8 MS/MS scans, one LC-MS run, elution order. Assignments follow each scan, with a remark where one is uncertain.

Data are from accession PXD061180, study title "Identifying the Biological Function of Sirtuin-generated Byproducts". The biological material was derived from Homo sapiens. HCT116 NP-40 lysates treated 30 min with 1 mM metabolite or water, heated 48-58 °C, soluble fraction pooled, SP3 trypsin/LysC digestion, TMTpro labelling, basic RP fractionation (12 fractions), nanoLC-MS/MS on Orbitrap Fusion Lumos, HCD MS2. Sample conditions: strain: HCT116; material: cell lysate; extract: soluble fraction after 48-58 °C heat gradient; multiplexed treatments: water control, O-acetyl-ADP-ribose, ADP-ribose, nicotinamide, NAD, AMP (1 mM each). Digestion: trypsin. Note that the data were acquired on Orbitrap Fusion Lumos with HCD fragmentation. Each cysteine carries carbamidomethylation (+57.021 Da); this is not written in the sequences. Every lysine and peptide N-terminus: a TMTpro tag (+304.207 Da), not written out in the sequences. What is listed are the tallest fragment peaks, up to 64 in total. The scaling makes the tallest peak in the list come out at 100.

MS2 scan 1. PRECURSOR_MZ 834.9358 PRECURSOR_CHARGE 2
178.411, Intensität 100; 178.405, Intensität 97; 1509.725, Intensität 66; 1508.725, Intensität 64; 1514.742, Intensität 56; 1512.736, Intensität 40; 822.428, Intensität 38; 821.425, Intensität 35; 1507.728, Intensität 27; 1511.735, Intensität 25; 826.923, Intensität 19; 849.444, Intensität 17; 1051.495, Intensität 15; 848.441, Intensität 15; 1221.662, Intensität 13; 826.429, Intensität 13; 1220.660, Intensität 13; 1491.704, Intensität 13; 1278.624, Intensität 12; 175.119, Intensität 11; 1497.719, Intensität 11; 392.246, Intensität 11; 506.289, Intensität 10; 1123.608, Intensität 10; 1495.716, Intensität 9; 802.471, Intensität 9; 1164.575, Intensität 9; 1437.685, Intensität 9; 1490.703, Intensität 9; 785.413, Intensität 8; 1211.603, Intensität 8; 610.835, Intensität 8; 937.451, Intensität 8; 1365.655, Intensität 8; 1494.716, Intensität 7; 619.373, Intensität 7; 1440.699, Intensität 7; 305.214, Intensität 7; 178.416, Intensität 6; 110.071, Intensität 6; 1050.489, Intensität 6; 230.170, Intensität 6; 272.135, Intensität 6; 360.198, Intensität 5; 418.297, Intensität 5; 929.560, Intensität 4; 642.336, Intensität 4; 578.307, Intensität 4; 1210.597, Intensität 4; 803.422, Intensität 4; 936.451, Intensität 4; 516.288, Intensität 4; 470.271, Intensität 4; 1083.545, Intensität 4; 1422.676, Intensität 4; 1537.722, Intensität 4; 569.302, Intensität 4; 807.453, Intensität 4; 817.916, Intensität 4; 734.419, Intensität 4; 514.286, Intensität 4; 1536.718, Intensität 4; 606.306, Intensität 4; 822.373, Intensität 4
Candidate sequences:
1) SNINDFSAGVANR (prob. 90%)
Precursor error: +1.1 ppm
Bonds covered: 9 of 12
Annotated peaks:
821.425  y8
848.441  b5
175.119  y1
392.246  b1
506.289  b2
619.373  b3
305.214  tag ion
1050.489  y10
272.135  y2-NH3
360.198  y3
1210.597  b9
803.422  y8-H2O
936.451  y9
516.288  y5

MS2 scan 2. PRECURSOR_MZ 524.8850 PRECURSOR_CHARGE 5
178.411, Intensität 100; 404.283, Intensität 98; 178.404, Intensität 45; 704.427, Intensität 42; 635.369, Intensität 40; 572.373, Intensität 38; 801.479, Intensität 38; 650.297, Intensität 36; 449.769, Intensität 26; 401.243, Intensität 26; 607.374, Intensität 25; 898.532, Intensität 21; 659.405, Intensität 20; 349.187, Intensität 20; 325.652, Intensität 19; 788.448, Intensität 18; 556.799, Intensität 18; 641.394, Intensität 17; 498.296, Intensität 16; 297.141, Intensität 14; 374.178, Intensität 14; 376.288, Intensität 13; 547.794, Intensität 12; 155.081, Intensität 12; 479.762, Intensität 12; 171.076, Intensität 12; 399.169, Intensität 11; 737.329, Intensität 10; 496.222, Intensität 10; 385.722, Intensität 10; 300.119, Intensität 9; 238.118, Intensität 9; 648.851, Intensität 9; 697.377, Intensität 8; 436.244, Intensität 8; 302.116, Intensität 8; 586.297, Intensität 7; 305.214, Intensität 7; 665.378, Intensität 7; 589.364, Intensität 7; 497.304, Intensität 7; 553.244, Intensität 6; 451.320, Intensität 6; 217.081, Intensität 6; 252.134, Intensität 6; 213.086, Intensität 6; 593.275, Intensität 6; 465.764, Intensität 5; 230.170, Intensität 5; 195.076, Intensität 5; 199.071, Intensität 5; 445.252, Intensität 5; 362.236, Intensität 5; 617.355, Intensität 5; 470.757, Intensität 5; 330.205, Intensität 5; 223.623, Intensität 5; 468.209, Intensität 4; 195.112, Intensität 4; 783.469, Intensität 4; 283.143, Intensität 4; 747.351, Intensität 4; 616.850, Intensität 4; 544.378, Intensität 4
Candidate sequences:
1) VPASETSPGPPPM[+15.9949]GPPPPS[-18.0106]SK (prob. 45%)
2) VPASETSPGPPPM[+15.9949]GPPPPSS[-18.0106]K (prob. 40%)
3) none of these (prob. 15%)
The fragments leave the site open.
Annotated peaks (best match):
404.283  b1
704.427  y4
572.373  b3
801.479  y5
449.769  y6++
401.243  y5++
607.374  y3
898.532  y6
659.405  b4
349.187  internal PGPP
788.448  b5
641.394  b4-H2O
498.296  y7++
376.288  a1
155.081  internal PG
399.169  internal PPM[+15.9949]G
496.222  internal PPPM[+15.9949]G
648.851  y10++
697.377  y11++
302.116  internal PM[+15.9949]G
305.214  tag ion
665.378  y11-CH4SO++
589.364  y3-H2O
451.320  y1
217.081  internal SE
252.134  internal PGP
593.275  internal PGPPPM[+15.9949]
199.071  internal SE-H2O
617.355  y10-CH4SO++ M+1
195.112  internal PP
783.469  y5-H2O
616.850  y10-CH4SO++
544.378  a3

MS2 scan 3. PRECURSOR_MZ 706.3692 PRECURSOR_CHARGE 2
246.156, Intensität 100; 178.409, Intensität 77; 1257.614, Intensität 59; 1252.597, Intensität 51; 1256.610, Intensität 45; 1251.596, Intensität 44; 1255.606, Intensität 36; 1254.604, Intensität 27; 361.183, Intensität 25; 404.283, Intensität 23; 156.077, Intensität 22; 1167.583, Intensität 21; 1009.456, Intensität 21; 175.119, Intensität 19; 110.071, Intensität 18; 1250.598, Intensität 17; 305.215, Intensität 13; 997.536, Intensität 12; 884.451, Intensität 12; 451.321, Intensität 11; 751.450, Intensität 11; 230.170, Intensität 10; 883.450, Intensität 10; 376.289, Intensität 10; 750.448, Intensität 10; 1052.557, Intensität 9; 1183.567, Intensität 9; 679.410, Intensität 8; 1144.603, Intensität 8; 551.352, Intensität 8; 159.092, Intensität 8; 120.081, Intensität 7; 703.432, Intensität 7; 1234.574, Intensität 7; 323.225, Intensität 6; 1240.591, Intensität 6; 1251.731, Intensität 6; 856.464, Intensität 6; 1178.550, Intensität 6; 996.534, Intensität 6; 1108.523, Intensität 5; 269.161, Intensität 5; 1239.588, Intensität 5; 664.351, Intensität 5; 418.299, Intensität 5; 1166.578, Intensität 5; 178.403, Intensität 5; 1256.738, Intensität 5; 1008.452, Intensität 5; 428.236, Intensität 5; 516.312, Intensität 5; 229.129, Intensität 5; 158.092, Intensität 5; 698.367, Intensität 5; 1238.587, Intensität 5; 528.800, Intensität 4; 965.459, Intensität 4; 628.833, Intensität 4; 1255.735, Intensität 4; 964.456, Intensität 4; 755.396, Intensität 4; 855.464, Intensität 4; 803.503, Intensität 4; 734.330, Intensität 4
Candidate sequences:
1) VFQAWDDAR (prob. 99%)
Precursor error: +1.6 ppm
Bonds covered: 7 of 8
Annotated peaks:
246.156  y2
361.183  y3
404.283  b1
175.119  y1
305.215  tag ion
376.289  a1
750.448  b4
679.410  b3
551.352  b2
159.092  immonium W
120.081  immonium F
1166.578  b7
1008.452  y8
229.129  y2-NH3
158.092  y1-NH3

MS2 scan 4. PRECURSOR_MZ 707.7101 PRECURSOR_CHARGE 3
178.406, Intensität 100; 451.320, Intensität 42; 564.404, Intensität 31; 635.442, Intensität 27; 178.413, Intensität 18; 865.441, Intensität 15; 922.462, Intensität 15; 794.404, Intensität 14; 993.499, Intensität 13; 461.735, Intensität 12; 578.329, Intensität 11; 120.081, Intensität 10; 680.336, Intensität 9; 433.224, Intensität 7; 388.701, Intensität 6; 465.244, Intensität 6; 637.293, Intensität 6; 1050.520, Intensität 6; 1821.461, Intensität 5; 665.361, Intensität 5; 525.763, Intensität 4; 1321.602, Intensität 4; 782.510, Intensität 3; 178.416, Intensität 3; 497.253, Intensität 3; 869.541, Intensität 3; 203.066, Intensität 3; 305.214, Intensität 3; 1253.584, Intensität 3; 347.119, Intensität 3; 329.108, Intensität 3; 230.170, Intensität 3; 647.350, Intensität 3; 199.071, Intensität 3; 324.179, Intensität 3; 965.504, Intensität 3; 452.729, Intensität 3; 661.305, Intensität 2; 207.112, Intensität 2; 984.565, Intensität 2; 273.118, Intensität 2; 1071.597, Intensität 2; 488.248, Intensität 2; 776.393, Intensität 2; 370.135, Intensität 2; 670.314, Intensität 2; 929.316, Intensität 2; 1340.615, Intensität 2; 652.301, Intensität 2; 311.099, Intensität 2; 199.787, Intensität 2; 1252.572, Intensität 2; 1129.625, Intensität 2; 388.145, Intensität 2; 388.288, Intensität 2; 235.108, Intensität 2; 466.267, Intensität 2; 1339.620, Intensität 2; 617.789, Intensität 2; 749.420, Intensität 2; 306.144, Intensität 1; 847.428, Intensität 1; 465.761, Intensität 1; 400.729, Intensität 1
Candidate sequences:
1) CLSEAGAGSDSFALK (prob. 99%)
Precursor error: +0.7 ppm
Bonds covered: 14 of 14
Annotated peaks:
451.320  y1
564.404  y2
635.442  y3
865.441  b5
922.462  b6
794.404  b4
993.499  b7
578.329  b2
120.081  immonium F
465.244  b1
1050.520  b8
665.361  b3
1321.602  b11-H2O
782.510  y4
869.541  y5
203.066  internal SD
305.214  tag ion
347.119  internal GSDS
647.350  b3-H2O
965.504  a7
207.112  internal SF-CO
984.565  y6
273.118  internal GAGS
1071.597  y7
776.393  b4-H2O
1340.615  b11 M+1
1252.572  b10
235.108  internal SF
1339.620  b11
306.144  internal SFA
847.428  b5-H2O

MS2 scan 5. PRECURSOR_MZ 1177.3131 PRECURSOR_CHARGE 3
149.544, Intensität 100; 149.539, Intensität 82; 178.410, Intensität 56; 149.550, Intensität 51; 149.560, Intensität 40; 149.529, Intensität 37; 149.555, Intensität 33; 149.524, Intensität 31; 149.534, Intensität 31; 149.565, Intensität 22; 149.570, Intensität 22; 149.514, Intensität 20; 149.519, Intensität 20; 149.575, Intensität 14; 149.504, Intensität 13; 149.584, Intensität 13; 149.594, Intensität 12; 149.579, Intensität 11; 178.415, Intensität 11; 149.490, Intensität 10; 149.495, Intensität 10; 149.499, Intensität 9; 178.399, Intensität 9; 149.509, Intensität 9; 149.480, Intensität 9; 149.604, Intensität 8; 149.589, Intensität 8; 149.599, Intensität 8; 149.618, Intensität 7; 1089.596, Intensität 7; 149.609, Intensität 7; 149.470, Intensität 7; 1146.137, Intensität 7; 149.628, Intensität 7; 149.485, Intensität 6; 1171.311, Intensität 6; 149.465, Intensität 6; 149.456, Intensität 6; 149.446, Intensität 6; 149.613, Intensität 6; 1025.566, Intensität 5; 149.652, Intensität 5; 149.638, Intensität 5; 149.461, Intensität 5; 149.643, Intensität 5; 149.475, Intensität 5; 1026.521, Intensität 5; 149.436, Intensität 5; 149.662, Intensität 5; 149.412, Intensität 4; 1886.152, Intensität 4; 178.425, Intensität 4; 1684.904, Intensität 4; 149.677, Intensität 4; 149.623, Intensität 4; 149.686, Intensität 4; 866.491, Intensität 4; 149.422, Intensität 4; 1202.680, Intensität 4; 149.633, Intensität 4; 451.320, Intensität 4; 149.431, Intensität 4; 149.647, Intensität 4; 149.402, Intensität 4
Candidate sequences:
1) RPACTLKPECVQ[+0.9840]QLLVCSQEAK selected as M+1 (prob. 55%)
2) RPACTLKPECVQQ[+0.9840]LLVCSQEAK selected as M+1 (prob. 5%)
3) none of these (prob. 40%)
Annotated peaks (best match):
1089.596  b13++
1146.137  b14++
1171.311  p-NH3+++
1025.566  b12++
1026.521  y6
866.491  y5
1202.680  b15++
451.320  y1

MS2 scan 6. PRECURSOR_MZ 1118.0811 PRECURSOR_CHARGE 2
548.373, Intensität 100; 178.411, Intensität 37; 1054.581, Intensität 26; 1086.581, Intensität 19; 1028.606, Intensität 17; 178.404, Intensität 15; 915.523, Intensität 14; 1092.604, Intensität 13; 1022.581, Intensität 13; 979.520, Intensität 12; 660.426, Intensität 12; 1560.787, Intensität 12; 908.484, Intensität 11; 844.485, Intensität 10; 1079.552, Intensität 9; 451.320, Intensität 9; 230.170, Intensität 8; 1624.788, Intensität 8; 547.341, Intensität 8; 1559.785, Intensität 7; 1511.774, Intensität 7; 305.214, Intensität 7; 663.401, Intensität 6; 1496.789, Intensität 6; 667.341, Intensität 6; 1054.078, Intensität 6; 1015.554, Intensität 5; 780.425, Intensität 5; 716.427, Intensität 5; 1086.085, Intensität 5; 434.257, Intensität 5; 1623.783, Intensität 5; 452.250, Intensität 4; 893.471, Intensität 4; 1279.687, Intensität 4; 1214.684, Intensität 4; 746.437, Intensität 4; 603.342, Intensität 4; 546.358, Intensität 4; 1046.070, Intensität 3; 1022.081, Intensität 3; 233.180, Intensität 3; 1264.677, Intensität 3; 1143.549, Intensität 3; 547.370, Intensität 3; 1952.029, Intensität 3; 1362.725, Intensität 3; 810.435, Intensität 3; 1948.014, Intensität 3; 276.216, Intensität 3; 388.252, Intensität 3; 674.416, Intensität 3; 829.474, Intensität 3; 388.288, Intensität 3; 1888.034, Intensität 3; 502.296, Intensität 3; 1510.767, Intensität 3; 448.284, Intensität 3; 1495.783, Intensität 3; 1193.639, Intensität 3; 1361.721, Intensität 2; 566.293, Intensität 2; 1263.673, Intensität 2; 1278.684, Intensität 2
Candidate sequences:
1) M[+15.9949]NTLQAIWMM[+31.9898]DPK (prob. 45%)
2) M[+15.9949]NTLQAIWM[+31.9898]MDPK (prob. 40%)
3) none of these (prob. 15%)
The fragments leave the site open.
Annotated peaks (best match):
548.373  y2
1028.606  b7-CH4SO
915.523  b6-CH4SO
1092.604  b7
979.520  b6
908.484  b5
844.485  b5-CH4SO
451.320  y1
1624.788  b11-CH4SO M+1
305.214  tag ion
663.401  y3
667.341  b3
780.425  b4
716.427  b4-CH4SO
1086.085  p-CH4SO++
1623.783  b11-CH4SO
452.250  b1
1214.684  b8-CH4SO
603.342  b3-CH4SO
1143.549  y6
502.296  b2-CH4SO
566.293  b2
1278.684  b8

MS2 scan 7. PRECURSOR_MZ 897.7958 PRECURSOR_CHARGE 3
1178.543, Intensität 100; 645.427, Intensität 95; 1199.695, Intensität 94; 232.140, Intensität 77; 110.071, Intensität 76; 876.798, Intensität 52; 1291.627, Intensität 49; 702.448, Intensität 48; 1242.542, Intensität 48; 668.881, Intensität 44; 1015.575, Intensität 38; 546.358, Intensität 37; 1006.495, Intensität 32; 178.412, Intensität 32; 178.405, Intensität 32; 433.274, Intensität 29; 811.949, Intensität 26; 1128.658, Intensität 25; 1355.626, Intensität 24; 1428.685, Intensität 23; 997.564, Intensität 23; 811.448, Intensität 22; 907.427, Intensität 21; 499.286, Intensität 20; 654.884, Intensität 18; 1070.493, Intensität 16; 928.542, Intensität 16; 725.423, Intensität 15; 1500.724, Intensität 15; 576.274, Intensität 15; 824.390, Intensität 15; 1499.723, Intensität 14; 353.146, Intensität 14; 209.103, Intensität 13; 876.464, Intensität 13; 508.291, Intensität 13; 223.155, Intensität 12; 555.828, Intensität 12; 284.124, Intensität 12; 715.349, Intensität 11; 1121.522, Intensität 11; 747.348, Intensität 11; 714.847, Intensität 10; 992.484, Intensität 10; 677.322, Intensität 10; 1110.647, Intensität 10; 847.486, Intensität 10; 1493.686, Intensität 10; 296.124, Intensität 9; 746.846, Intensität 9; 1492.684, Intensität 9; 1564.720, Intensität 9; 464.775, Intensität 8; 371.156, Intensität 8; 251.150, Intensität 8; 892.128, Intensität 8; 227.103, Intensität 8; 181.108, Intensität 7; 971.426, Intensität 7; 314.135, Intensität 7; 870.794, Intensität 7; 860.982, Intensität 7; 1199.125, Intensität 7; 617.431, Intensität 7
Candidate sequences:
1) QLVGPESIAHIGDVM[+15.9949]FTGTADGR (prob. 99%)
Precursor error: -0.1 ppm
Bonds covered: 16 of 22
Annotated peaks:
1178.543  y12-CH4SO
645.427  b3
1199.695  b9
232.140  y2
110.071  immonium H
1291.627  y13-CH4SO
702.448  b4
1242.542  y12
668.881  b10++
1015.575  b7
546.358  b2
1006.495  y10-CH4SO
433.274  b1
811.949  b13++ M+1
1128.658  b8
1355.626  y13
1428.685  y14-CH4SO
997.564  b7-H2O
811.448  b13++
907.427  y9-CH4SO
1070.493  y10
928.542  b6
725.423  b11++
1500.724  y15-CH4SO M+1
576.274  y6
824.390  y8
1499.723  y15-CH4SO
209.103  internal AH
876.464  p-CH4SO+++
223.155  internal HI-CO
284.124  internal GPE
715.349  y14-CH4SO++ M+1
1121.522  y11-CH4SO
747.348  y14++ M+1
714.847  y14-CH4SO++
677.322  y7
1110.647  b8-H2O
1493.686  y14 M+1
296.124  internal PES-H2O
746.846  y14++
1492.684  y14
371.156  internal GPES
251.150  internal HI
892.128  p-NH3+++
227.103  internal PE
181.108  internal AH-CO
971.426  y9
314.135  internal PES
860.982  b14++
617.431  a3

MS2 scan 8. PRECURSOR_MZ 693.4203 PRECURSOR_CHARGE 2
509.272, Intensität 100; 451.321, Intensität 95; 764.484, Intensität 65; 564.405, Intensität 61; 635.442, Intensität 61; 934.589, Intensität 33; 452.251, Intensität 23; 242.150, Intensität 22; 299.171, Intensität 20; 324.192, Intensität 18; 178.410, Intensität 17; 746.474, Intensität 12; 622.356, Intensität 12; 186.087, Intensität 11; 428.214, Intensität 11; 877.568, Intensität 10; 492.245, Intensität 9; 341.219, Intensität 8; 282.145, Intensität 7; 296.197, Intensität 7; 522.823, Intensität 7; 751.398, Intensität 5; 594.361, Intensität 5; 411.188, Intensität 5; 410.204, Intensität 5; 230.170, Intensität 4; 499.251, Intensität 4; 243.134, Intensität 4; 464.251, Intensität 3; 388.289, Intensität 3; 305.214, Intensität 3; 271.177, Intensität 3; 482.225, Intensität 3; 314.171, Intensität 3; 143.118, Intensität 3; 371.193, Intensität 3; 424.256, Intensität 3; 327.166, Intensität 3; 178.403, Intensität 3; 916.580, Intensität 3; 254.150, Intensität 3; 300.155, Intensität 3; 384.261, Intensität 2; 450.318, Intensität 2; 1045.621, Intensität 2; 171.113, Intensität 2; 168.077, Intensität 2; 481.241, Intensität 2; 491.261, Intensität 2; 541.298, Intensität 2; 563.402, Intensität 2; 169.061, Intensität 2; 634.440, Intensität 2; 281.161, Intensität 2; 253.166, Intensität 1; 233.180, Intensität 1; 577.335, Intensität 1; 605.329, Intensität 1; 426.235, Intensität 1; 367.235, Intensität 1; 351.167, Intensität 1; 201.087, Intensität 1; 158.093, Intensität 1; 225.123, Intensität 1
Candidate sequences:
1) M[+15.9949]GLEALK (prob. 99%)
Precursor error: +1.1 ppm
Bonds covered: 6 of 6
Annotated peaks:
509.272  b2
451.321  y1
764.484  y4
564.405  y2
635.442  y3
934.589  y6
452.251  b1
746.474  y4-H2O
622.356  b3
877.568  y5
282.145  internal GLE-H2O
751.398  b4
594.361  a3
243.134  internal LE
305.214  tag ion
314.171  internal LEA
143.118  internal GL-CO
371.193  internal GLEA
424.256  a1
916.580  y6-H2O
300.155  internal GLE
171.113  internal GL
491.261  b2-H2O
201.087  internal EA
225.123  internal LE-H2O